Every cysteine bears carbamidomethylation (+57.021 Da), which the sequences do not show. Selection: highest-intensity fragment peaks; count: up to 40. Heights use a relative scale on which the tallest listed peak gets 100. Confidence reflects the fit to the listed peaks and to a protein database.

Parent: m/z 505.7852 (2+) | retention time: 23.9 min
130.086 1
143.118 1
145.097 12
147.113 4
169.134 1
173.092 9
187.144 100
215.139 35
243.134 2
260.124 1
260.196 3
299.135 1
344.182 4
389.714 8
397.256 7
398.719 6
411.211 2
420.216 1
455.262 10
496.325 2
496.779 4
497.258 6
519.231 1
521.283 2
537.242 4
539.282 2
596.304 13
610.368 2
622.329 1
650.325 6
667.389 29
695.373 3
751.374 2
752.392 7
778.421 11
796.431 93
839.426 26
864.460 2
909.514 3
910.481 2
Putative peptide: TLEGNVHLK, firm, 99%
Modifications: none
Molecular formula: C44H75N13O14
Calculated monoisotopic mass: 1009.5556 Da
Measured neutral mass: 1009.556 Da
Peak identities:
- y1-NH3, 130.086
- y1, 147.113
- a2, 187.144
- b2, 215.139
- int. LE, 243.134
- y2, 260.196
- b3, 344.182
- y7-H2O++, 389.714
- y3, 397.256
- y7++, 398.719
- y8++, 455.262
- y4, 496.325
- parent-H2O++, 496.779
- b6-H2O, 596.304
- y5, 610.368
- y6, 667.389
- b7, 751.374
- y7-H2O, 778.421
- y7, 796.431
- b8, 864.460
- y8, 909.514

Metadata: Sample conditions: run type: standard. Fragmented by HCD. Sample: chemically synthesised peptides.